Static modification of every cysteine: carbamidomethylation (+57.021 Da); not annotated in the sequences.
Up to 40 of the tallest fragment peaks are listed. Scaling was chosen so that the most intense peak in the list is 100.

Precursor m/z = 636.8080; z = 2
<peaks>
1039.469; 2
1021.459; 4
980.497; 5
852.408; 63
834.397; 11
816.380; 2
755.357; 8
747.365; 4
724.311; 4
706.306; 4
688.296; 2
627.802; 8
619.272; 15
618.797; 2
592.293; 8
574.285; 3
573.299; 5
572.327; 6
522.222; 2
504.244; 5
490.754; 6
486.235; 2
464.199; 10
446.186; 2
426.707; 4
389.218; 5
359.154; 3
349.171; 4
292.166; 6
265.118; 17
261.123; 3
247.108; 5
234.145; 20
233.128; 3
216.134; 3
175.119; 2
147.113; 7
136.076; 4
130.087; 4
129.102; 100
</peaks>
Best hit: EYKPYKDDSK
Posterior probability: 99%
PTMs: none; Monoisotopic mass: 1271.6034 Da; Explained intensity: 91%; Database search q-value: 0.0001; Source protein: Bcl-2-associated transcription factor 1 (Bclaf1, Q8K019); Organism: Mus musculus; Residues whose order the peaks leave open: E1-Y2
Explained peaks: 129.102 y1-H2O, 130.087 y1-NH3, 136.076 Y immonium, 147.113 y1, 216.134 y2-H2O, 233.128 internal PY-CO, 234.145 y2, 261.123 internal PY, 265.118 a2, 292.166 internal YK, 349.171 y3, 359.154 internal KDD, 389.218 internal YKP, 426.707 y7++, 446.186 y4-H2O, 464.199 y4, 490.754 y8++, 504.244 internal PYKD, 522.222 internal YKDD, 574.285 y5-H2O, 592.293 y5, 619.272 internal PYKDD, 627.802 parent-H2O++, 706.306 internal PYKDDS, 755.357 y6, 834.397 y7-H2O, 852.408 y7, 980.497 y8, 1021.459 b8-H2O, 1039.469 b8

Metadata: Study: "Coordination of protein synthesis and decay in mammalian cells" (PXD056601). Organism of origin: Mus musculus. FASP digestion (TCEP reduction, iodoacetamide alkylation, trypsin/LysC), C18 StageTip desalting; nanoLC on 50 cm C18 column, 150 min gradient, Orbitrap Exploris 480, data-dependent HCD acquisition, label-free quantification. Proteolysis: trypsin. The instrument was Orbitrap Exploris 480, and the fragmentation method was HCD.